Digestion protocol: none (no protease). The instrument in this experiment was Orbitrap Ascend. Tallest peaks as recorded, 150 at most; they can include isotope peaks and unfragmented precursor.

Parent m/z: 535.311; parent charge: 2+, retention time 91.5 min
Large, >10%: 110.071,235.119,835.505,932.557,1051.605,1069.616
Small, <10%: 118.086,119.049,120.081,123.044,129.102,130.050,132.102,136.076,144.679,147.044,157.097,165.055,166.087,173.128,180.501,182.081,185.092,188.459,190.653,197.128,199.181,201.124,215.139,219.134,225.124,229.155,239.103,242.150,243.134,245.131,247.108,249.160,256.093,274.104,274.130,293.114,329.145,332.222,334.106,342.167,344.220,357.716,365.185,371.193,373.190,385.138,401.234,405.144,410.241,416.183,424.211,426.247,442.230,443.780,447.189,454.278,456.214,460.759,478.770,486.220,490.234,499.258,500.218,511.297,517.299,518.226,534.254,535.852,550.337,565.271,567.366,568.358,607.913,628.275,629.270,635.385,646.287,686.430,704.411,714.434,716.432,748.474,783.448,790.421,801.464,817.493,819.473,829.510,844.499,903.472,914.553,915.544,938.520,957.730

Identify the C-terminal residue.
L/I (leucine or isoleucine).

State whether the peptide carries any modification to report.
None.

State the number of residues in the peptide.
A total of 9 residues.

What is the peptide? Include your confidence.
1. HPSLRLFSL, probability 0.98

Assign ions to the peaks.
* 932.557 = y(8)
* 1069.616 = parent
* 835.505 = y(7)
* 110.071 = imm(H)
* 235.119 = b(2)
* 817.493 = y(7)-H2O
* 938.520 = b(8)
* 120.081 = imm(F)
* 748.474 = y(6)
* 219.134 = y(2)
* 914.553 = y(8)-H2O
* 714.434 = int. PSLRLF
* 132.102 = y(1)
* 635.385 = y(5)
* 426.247 = b(7)++
* 454.278 = int. PSLR
* 567.366 = int. PSLRL
* 460.759 = b(8)-H2O++
* 157.097 = int. PS-CO
* 185.092 = int. PS
* 201.124 = y(2)-H2O
Likely interfering peptide: ASDMLQLEY (2+, m/z 535.25): y(1) 182.081, b(3) 274.104, b(4) 405.144, y(3) 424.211, b(5) 518.226, b(6) 646.287